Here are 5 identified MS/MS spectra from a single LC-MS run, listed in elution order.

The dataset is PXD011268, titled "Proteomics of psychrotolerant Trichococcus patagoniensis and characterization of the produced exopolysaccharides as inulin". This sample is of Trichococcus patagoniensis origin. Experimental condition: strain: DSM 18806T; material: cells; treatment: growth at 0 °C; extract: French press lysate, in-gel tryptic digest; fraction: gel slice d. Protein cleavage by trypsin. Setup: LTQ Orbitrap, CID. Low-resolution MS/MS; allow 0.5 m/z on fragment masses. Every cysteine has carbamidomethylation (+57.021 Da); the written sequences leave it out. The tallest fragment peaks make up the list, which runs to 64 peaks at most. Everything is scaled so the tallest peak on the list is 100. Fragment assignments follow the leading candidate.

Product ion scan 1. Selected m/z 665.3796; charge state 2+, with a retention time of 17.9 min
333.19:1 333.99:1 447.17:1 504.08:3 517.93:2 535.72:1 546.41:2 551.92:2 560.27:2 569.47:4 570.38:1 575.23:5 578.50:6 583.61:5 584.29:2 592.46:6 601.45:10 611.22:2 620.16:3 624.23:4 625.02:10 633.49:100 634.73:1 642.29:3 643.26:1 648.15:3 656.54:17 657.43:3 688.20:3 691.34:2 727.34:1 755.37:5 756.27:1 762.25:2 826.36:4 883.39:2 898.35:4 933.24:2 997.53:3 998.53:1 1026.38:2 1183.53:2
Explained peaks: y3 447.17, y4 504.08, y5 575.23, y6 688.20, y8 898.35, y9 1026.38, b5 642.29, b6 755.37, b7 826.36, b8 883.39, b9 997.53, b10 1183.53, b5-H2O 624.23, b5-NH3 625.02, prec-H2O++ 656.54, b5 isotope 643.26, b6 isotope 756.27, b9 isotope 998.53
Candidates, best first:
- M(ox)RKPIIAGNWK (confident)
PTMs: oxidation on M1; Precursor mass error: +4.5 ppm; Cleavages seen: 8 of 10; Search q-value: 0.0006; Measured neutral mass: 1328.745 Da

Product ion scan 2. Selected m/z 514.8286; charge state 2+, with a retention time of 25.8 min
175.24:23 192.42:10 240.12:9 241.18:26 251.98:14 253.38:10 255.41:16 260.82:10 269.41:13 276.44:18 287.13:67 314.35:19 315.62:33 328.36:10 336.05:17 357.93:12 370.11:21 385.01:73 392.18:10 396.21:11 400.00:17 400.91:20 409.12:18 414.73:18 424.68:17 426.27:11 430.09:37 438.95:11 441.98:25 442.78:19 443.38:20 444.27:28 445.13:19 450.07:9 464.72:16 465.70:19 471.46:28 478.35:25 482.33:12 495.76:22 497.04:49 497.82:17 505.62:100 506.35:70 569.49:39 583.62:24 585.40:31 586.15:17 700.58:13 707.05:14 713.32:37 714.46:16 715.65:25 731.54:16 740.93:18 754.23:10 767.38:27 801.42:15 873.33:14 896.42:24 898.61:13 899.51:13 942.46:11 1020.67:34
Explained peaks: y1 175.24, y6 715.65, y8++ 471.46, b3 314.35, b4 443.38, y3-NH3 328.36, prec-H2O++ 505.62
Candidates, best first:
- SLIEIKVAR (probable)
PTMs: none; Precursor mass error: +3.6 ppm; Cleavages seen: 4 of 8; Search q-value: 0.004; Measured neutral mass: 1027.643 Da

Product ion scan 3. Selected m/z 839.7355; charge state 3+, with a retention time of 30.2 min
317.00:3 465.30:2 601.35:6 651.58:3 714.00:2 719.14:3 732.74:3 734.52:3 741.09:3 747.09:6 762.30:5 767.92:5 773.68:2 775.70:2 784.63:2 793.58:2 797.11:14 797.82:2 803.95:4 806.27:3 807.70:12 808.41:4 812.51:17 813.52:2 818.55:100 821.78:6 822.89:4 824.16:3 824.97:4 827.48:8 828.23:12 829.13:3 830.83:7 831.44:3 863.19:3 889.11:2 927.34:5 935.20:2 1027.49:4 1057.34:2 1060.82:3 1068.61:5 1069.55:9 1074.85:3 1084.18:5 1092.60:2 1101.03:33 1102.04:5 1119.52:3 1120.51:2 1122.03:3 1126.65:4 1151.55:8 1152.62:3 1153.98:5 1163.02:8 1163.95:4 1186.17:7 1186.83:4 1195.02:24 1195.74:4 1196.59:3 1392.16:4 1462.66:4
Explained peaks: y4 465.30, y7 828.23, y8 927.34, y10 1126.65, y21++ 1101.03, y22++ 1151.55, y23++ 1195.02, y23+++ 797.11, b3 317.00, b15 1462.66, b18++ 889.11, b21++ 1084.18, y7 isotope 829.13
Candidates, best first:
- KSTPYAAQMAAEAAAKVSM(ox)ENGM(ox)K (probable)
PTMs: oxidation on M19 and oxidation on M23; Precursor mass error: +5.5 ppm; Cleavages seen: 10 of 23; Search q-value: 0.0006; Measured neutral mass: 2516.185 Da

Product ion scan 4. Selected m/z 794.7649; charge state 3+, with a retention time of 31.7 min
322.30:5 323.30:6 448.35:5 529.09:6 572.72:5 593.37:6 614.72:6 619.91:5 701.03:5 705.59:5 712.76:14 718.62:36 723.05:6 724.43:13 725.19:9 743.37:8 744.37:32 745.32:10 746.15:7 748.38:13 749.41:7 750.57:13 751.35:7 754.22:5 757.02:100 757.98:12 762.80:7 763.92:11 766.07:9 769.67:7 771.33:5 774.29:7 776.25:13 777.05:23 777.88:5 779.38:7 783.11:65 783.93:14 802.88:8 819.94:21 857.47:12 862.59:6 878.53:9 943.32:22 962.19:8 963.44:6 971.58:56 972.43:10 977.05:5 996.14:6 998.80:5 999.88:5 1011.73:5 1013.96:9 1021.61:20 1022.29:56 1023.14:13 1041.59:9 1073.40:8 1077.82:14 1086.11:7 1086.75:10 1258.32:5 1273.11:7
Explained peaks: y7 744.37, y8 857.47, y16++ 878.53, y17++ 943.32, y18++ 971.58, y19++ 1022.29, y20++ 1086.11, y20+++ 724.43, y21+++ 757.02, b15++ 819.94, b19++ 1041.59, y20-H2O+++ 718.62, y7 isotope 745.32
Candidates, best first:
- NPQTGEEIQIEASKIPAFKPGK (confident)
PTMs: none; Precursor mass error: +5.8 ppm; Cleavages seen: 9 of 21; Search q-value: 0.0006; Measured neutral mass: 2381.273 Da

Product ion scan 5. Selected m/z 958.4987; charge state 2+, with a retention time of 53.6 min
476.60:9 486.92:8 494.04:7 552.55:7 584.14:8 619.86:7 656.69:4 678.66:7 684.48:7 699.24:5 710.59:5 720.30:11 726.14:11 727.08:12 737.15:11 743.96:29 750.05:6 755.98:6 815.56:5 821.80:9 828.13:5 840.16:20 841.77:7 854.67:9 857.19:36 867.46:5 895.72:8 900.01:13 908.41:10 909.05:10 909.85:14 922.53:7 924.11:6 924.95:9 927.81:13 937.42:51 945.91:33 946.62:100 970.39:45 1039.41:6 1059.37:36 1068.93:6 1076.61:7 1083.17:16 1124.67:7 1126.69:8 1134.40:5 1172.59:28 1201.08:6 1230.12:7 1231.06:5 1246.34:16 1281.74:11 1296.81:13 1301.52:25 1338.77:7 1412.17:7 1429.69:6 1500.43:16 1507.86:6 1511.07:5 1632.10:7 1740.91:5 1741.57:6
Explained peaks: y6 750.05, y8 946.62, y9 1059.37, y10 1172.59, y11 1301.52, y12 1429.69, y13 1500.43, b7 743.96, b8 857.19, b9 970.39, b16 1741.57, b7-H2O 726.14, b7-NH3 727.08, b8-NH3 840.16, a10 1039.41
Candidates, best first:
- SQSLAQELLPVMDSLER (confident)
PTMs: none; Precursor mass error: +5.6 ppm; Cleavages seen: 8 of 16; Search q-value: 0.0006; Measured neutral mass: 1914.983 Da